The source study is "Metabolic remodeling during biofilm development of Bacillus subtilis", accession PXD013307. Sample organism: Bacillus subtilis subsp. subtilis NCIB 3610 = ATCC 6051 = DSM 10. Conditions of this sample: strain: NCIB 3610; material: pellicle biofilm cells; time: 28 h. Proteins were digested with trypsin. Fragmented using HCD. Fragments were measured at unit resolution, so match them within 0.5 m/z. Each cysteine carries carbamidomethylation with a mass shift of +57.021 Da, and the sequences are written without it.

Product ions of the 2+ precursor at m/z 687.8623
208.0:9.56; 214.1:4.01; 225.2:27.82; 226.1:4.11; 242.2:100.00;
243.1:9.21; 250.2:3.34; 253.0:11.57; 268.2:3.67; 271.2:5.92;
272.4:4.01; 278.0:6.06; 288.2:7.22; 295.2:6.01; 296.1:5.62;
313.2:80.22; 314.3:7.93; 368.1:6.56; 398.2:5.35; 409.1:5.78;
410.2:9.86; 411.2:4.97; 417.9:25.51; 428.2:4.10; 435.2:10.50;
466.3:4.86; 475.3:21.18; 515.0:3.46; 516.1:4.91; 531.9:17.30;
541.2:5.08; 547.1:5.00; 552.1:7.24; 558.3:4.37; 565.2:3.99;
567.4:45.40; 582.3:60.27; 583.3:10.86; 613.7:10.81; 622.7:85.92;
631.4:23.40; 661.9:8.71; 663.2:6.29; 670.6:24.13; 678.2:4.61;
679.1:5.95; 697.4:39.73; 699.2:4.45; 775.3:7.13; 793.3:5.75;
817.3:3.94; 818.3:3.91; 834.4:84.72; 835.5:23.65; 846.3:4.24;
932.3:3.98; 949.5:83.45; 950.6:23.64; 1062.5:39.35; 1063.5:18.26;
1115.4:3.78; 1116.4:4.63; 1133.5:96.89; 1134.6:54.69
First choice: IQAIDHDFFLR
Probability correct: 0.65
Close rivals: IQAIDHDFFIR [0.30]
Neutral mass: 1373.710 Da
Peaks accounted for (best match): a2 214.1 | b2-NH3 225.2 | b2 242.2 | y2-NH3 271.2 | y2 288.2 | b3-H2O 295.2 | b3 313.2 | a4 398.2 | y6^2 417.9 | y3 435.2 | y7^2 475.3 | y8^2 531.9 | b5 541.2 | y4-NH3 565.2 | y9^2 567.4 | y4 582.3 | y4 iso1 583.3 | y10^2 631.4 | b6 678.2 | y5 697.4 | b7-H2O 775.3 | b7 793.3 | y6-NH3 817.3 | y6 834.4 | y6 iso1 835.5 | y7-NH3 932.3 | y7 949.5 | y7 iso1 950.6 | y8 1062.5 | y8 iso1 1063.5 | y9-NH3 1116.4 | y9 1133.5 | y9 iso1 1134.6